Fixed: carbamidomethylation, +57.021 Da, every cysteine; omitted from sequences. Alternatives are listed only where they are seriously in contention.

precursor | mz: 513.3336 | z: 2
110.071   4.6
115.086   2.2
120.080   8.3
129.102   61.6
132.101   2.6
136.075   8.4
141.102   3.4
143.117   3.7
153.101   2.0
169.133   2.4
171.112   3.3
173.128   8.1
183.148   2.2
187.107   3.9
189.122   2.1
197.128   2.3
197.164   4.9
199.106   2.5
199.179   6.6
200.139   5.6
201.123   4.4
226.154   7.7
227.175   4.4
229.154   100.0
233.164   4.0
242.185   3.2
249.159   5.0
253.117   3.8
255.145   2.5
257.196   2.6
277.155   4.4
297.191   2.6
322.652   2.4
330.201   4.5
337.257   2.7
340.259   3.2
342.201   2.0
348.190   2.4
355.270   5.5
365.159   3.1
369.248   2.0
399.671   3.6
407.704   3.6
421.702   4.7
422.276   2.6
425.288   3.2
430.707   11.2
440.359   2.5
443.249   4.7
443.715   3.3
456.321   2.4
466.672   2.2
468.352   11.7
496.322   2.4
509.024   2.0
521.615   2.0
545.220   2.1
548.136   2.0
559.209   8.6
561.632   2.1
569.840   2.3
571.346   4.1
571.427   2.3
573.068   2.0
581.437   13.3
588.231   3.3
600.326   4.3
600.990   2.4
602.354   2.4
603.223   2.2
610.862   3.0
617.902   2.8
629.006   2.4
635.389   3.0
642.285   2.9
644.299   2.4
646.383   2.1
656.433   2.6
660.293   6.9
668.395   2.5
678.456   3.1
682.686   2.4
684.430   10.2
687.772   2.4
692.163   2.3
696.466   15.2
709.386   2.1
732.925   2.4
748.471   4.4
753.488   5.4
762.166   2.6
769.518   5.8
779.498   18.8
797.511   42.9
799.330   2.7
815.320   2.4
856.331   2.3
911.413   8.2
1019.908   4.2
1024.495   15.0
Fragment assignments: y1 = 132.10, y2 = 229.15, y3 = 330.20, b2 = 242.19, b3 = 355.27, b4 = 468.35, b5 = 581.44, b6 = 696.47, b7 = 797.51, b3-H2O = 337.26, b6-H2O = 678.46, b7-H2O = 779.50, a4 = 440.36, a7 = 769.52, internal-LIL = 340.26, internal-LLD = 342.20, internal-LLDT = 443.25
First choice: KLILLDTPL (0.99)
Mods: none
Molecular formula: C49H88N10O13
Calculated monoisotopic mass: 1024.6532 Da
Matched intensity: 39%
Cleavages seen: 7 of 8
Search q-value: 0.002
Order taken from the database: K1-L2

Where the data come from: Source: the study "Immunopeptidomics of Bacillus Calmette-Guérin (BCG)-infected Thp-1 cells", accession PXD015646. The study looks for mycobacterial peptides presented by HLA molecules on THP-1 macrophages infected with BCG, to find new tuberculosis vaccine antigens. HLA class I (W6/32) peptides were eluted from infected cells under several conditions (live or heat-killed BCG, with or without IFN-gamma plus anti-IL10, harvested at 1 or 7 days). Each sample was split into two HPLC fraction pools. Experimental condition: organism: Homo sapiens infected with Mycobacterium bovis BCG; strain: THP-1; material: macrophage-like cells (PMA-differentiated); treatment: infection with BCG-GFP; extract: HLA class I-bound peptides (W6/32 immunoprecipitation); fraction: pooled even HPLC fractions. The peptides went into the measurement without being digested by a protease. Acquisition was done on Orbitrap Fusion Lumos.